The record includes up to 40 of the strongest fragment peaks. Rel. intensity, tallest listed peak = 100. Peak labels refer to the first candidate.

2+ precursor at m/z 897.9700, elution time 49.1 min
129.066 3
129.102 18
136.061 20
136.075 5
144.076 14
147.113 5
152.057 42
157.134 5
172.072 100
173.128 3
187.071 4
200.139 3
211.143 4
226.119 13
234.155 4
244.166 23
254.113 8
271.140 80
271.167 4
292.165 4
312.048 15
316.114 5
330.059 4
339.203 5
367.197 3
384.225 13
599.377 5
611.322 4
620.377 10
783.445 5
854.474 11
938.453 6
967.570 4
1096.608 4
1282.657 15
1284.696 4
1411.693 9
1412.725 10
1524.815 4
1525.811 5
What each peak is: {"147.113": "y1 +K", "244.166": "y2 +P", "620.377": "y5 +KFT", "783.445": "y6 +Y", "854.474": "y7 +A", "967.570": "y8 +I", "1096.608": "y9 +E", "1282.657": "y11 +GE", "1411.693": "y12 +E", "1524.815": "y13 +L", "172.072": "b1 +[+43.0058]-Q", "271.140": "b2 +V", "384.225": "b3 +L", "129.102": "y1-H2O", "254.113": "b2-NH3", "367.197": "b3-NH3", "144.076": "a1", "187.071": "internal EG", "292.165": "internal YK", "316.114": "internal EGE", "136.075": "imm Y", "1525.811": "y13 M+1"}
Peptide: [+43.0058]-QVLEGEEIAYKFTPK
Confidence: high
Elemental formula: C82H127N19O26
Error: +3.1 ppm
Bonds covered: 11 of 14
Protein: Lamin-B2 (LMNB2, Q03252)
Protein positions: 506-520
Order not fixed by the main ion series: G5-E6, K11-T13

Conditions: Organism: Homo sapiens. Sample details: material: lung tissue; clinical group: lung squamous cell carcinoma tumor; method: label-free LC-MS/MS, Q Exactive, basic reversed-phase fractionation; fraction: bRPLC fraction 05. Enzyme used for proteolysis: trypsin. Fragmentation was done with HCD.